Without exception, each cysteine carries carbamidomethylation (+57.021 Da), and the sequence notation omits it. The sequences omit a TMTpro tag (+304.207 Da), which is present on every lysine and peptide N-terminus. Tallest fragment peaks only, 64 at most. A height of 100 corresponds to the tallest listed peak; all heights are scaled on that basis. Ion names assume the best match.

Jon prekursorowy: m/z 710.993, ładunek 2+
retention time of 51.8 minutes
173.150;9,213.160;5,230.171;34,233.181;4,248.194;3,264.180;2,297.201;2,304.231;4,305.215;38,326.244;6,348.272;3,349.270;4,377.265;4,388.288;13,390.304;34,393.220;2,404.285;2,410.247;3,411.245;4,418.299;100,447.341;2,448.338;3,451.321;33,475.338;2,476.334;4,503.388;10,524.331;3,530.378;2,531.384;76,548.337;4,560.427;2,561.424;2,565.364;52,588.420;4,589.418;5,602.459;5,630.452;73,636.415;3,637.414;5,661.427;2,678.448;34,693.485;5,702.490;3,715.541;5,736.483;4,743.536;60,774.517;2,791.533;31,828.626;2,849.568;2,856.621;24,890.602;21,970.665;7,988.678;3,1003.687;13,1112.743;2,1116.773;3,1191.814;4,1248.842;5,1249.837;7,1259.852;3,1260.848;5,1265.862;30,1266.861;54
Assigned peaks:
- internal-LV, 213.160
- intact tag, 305.215
- internal-LVI, 326.244
- a1, 390.304
- b1, 418.299
- y1, 451.321
- a2, 503.388
- b2, 531.384
- y2-NH3, 548.337
- y2, 565.364
- a3, 602.459
- b3, 630.452
- y3-NH3, 661.427
- y3, 678.448
- a4, 715.541
- b4, 743.536
- y4, 791.533
- a5, 828.626
- b5, 856.621
- y5, 890.602
- b6, 970.665
- y6, 1003.687
Likeliest peptide: LLVILNK (prob. 60%); or LVLILNK (prob. 5%); or LLLVLNK (prob. 5%)

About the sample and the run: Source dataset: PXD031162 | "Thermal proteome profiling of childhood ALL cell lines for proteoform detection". The analysed material came from Homo sapiens. Thermal proteome profiling of 20 childhood B cell precursor acute lymphoblastic leukemia cell lines was used to detect functional proteoform groups from peptide melting curves and to link proteoform thermal stability to drug sensitivity. Each TMTpro 16-plex set combines eight heating temperatures (41–63 °C) of two cell lines and was deeply fractionated by HiRIEF before LC-MS/MS. Sample details: material: cells; health: childhood B cell precursor acute lymphoblastic leukemia; extract: soluble protein after heat treatment; fraction: 56. Digestion of the proteins employed trypsin. Mass spectrometer Q Exactive HF, fragmentation HCD.